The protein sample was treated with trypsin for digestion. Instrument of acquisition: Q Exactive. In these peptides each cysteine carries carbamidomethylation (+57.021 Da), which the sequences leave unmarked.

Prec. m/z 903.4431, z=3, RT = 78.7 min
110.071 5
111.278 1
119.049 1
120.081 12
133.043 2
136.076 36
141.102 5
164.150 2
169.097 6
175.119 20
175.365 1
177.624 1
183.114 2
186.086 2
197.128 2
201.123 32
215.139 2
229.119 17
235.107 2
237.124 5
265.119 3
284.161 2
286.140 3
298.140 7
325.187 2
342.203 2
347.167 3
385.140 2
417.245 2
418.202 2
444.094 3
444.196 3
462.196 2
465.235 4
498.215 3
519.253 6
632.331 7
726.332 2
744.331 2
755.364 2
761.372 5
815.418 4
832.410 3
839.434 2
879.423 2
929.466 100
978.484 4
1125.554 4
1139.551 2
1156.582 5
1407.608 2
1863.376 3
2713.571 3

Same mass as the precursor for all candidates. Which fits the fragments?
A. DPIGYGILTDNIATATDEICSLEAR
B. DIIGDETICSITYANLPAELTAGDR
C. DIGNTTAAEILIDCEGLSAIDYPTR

The answer is B.

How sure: 0.99
Identified fragments: [(175.119, "y1"), (347.167, "y3"), (418.202, "y4"), (519.253, "y5"), (632.331, "y6"), (761.372, "y7"), (832.410, "y8"), (929.466, "y9"), (465.235, "y9^2"), (1156.582, "y11"), (229.119, "b2"), (342.203, "b3"), (744.331, "b7"), (1139.551, "y11-NH3"), (726.332, "b7-H2O"), (201.123, "a2"), (141.102, "int. PA-CO"), (169.097, "int. PA"), (186.086, "int. AN"), (197.128, "int. TI-H2O"), (215.139, "int. TI"), (235.107, "int. YA"), (237.124, "int. TY-CO"), (265.119, "int. TY"), (286.140, "int. IGD"), (298.140, "int. PAE"), (325.187, "int. NLP"), (462.196, "int. TICS"), (133.043, "imm. C(cam)"), (136.076, "imm. Y")]